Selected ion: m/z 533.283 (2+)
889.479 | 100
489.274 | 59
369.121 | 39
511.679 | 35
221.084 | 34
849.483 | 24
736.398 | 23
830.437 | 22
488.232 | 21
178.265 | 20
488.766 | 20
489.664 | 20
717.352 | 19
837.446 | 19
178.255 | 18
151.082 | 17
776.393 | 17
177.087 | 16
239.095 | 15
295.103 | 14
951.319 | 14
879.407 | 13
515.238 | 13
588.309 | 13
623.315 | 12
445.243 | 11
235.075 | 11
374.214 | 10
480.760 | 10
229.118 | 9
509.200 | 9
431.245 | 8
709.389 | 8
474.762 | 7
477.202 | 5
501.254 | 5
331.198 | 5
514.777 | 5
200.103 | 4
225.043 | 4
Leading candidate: VEQKQYISA - confident, 99%
Modifications: none; Intensity explained: 25%; Bonds covered: 4 of 8; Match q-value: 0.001; Source protein: RNA polymerase-associated protein CTR9 homolog (CTR9, Q6PD62); Protein positions: 692-700; Observed mass: 1064.551 Da; Order not fixed by the main ion series: V1-E2, K4-Y6, S8-A9
Peak identities: y2 at 177.087, b2 at 229.118, b7^2+ at 445.243, y6 at 709.389, b6 at 776.393, y7 at 837.446, b7 at 889.479
Likely also present: KEEHVIIQA (2+, m/z 533.80): y3 at 331.198, b5 at 623.315, b6 at 736.398, b7 at 849.483

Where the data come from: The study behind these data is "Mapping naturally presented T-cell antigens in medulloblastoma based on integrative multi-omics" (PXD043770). organism=Homo sapiens. Sample conditions: material: brain tumor tissue; clinical group: medulloblastoma; extract: HLA class I immunoprecipitation (W6/32). Digestion: none; peptides measured without protease treatment. The spectra come from Orbitrap Fusion Lumos, and fragmentation was by CID.